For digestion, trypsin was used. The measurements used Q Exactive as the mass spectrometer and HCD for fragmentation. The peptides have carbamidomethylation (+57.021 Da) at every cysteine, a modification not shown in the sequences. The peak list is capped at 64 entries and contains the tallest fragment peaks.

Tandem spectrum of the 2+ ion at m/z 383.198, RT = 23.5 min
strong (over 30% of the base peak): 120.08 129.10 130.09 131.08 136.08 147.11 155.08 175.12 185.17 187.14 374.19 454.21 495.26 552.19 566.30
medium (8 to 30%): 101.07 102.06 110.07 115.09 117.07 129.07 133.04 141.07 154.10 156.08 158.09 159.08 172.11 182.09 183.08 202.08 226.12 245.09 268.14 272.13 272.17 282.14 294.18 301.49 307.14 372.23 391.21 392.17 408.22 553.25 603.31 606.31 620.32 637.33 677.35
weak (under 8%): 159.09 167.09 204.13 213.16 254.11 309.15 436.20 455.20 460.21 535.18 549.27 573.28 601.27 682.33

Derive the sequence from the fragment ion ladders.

Precursor (2+) at m/z 383.198: neutral mass 764.381 Da.

Starting from water plus a proton (19.018), the y series reads from the C-terminus:
y1 147.11: +128.09 = K
y2 294.18: +147.07 = F
y3 408.22: +114.04 = N
y4 495.26: +87.04 = S
y5 566.30: +71.04 = A
y6 637.33: +71.03 = A
Beyond the last y ion, up to the whole peptide (MH+): 128.06 = Q

Peptide matched to the spectrum: QAASNFK, computed mass 764.382 Da.

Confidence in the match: 99%
Peaks accounted for:
120.08,imm. F
129.10,y1-H2O
374.19,p-H2O++
147.11,y1
495.26,y4
566.30,y5
130.09,y1-NH3
454.21,b5-H2O
294.18,y2
101.07,a1
183.08,b2-NH3
408.22,y3
182.09,b2-H2O
637.33,y6
172.11,a2
254.11,b3-NH3
601.27,b6-H2O